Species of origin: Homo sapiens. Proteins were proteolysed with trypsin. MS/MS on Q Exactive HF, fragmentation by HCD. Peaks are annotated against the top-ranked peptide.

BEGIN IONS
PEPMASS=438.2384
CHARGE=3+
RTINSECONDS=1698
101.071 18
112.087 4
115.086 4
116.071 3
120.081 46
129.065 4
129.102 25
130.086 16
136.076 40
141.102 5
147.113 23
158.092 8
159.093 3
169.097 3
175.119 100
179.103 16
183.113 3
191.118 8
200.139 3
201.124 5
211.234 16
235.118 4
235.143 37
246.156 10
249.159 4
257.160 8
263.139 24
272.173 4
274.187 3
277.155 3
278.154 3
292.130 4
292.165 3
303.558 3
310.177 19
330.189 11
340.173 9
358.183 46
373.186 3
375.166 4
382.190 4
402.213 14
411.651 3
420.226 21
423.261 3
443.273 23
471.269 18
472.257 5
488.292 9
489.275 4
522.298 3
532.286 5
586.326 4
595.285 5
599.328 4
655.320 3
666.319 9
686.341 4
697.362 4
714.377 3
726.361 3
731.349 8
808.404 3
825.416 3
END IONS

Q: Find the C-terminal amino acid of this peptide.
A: Lysine [K].

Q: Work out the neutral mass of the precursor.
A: It comes to 1311.693 Da, via (m/z − 1.00728) × 3.

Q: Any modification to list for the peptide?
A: No modification to report.

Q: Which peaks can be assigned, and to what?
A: 101.071 [imm(Q)], 112.087 [imm(R-NH3)], 129.102 [y1-H2O], 130.086 [y1-NH3], 136.076 [imm(Y)], 147.113 [y1], 292.165 [y2-H2O], 310.177 [y2], 330.189 [a4], 340.173 [b4-H2O], 358.183 [b4], 423.261 [y3], 443.273 [a5], 471.269 [b5], 586.326 [y4], 599.328 [b6], 697.362 [y5-NH3], 714.377 [y5], 825.416 [y6-NH3]

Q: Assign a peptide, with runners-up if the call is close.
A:
1) RGGSIQQYIYK, 99%